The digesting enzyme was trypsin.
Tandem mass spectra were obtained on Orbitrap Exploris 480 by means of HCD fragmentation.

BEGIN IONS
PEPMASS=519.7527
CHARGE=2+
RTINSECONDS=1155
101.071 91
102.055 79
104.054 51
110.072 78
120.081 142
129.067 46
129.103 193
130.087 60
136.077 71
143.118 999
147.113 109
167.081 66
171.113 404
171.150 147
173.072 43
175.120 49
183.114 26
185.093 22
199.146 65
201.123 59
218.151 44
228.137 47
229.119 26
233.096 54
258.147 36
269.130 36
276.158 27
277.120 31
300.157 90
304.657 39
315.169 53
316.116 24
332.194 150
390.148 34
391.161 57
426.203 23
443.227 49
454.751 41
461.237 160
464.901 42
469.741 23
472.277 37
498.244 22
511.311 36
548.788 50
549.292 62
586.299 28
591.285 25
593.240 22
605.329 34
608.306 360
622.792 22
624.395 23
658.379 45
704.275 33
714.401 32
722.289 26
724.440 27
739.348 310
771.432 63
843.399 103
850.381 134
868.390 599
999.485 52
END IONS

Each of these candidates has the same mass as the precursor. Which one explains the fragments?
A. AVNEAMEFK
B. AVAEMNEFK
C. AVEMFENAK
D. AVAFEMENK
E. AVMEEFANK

Choose C, AVEMFENAK. The counts of b and y ions that match are 3 for A, 3 for B, 10 for C, 3 for D and 6 for E.

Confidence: 99%
Identified fragments: 147.113: y1; 218.151: y2; 332.194: y3; 461.237: y4; 608.306: y5; 304.657: y5 2+; 739.348: y6; 868.390: y7; 171.113: b2; 300.157: b3; 129.103: y1-H2O; 130.087: y1-NH3; 201.123: y2-NH3; 315.169: y3-NH3; 443.227: y4-H2O; 591.285: y5-NH3; 850.381: y7-H2O; 143.118: a2; 229.119: internal-VE; 277.120: internal-FE; 391.161: internal-FEN; 102.055: imm E; 104.054: imm M; 120.081: imm F